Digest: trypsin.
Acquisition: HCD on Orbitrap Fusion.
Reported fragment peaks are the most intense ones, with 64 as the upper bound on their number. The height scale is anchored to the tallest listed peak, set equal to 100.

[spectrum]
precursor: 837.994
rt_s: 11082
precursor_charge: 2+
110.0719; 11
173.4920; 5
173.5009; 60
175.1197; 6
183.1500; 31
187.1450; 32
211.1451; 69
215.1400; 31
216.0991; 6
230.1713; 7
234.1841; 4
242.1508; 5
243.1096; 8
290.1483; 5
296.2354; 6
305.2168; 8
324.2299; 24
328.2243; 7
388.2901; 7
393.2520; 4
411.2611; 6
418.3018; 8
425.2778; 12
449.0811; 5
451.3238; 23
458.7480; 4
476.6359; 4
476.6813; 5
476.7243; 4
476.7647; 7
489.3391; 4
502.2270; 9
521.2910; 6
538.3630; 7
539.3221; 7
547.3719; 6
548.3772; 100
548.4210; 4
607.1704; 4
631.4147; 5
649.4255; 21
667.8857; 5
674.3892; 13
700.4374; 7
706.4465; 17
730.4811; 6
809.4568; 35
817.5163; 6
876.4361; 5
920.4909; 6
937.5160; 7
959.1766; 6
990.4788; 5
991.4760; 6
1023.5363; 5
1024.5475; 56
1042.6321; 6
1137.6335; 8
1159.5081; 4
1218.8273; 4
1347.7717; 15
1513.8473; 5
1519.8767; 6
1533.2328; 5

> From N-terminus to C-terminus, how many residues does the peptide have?
Peptide length = 12 residues.

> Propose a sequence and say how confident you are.
  TIIPLISQC[+57.0215]TPK[+304.2071] (very strong)

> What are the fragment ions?
451.3238 → y1
548.3772 → y2
649.4255 → y3
809.4568 → y4
937.5160 → y5
1024.5475 → y6
1137.6335 → y7
1347.7717 → y9
674.3892 → y9 2+
215.1400 → b2
328.2243 → b3
425.2778 → b4
538.3630 → b5
631.4147 → y3-H2O
920.4909 → y5-NH3
187.1450 → a2
183.1500 → internal IP-CO
211.1451 → internal IP
216.0991 → internal SQ
324.2299 → internal IIP
411.2611 → internal PLIS
539.3221 → internal PLISQ
305.2168 → intact tag

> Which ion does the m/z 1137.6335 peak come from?
That peak, m/z 1137.6335, is y7: the last 7 residues (ISQCTPK), charge 1+.

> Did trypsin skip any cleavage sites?
None.